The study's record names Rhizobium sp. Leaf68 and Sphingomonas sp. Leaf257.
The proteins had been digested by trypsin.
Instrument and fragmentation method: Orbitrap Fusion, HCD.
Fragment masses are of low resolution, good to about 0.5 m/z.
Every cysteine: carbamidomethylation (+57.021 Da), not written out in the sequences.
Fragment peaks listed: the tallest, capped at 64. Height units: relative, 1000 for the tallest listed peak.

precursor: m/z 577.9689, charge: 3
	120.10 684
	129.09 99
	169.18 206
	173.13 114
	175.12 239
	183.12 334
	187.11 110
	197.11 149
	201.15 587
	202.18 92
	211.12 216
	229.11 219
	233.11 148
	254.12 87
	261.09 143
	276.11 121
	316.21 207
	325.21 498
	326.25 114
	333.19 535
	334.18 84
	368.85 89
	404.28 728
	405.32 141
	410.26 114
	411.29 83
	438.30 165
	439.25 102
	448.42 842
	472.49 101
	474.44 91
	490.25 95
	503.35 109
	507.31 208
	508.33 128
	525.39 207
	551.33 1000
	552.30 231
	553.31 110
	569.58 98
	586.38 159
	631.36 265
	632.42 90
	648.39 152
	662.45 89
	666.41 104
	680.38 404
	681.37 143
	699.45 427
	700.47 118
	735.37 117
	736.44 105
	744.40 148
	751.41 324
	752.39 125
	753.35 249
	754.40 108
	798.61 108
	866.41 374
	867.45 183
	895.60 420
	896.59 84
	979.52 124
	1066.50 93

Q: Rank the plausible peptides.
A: EVPLNLSLDAEFAGTR
Certainty: almost certain
Also possible: n/a

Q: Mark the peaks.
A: y1+ = 175.12; y3+ = 333.19; y4+ = 404.28; y5+ = 551.33; y6+ = 680.38; y7+ = 751.41; y8+ = 866.41; y9+ = 979.52; y9++ = 490.25; y10+ = 1066.50; b2+ = 229.11; b6+ = 666.41; b7+ = 753.35; y3-NH3+ = 316.21; b2-H2O+ = 211.12; b6-H2O+ = 648.39; b7-H2O+ = 735.37; a2+ = 201.15; y2+ or y5++ = 276.11; imm F = 120.10; y4+ 13C = 405.32; y5+ 13C = 552.30; y6+ 13C = 681.37; b7+ 13C = 754.40; y8+ 13C = 867.45

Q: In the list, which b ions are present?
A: b2, b6 and b7.

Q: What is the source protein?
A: Glucose-6-phosphate 1-dehydrogenase (zwf, A0ABU5LP35, Sphingomonas sanguinis), residues 398 to 413.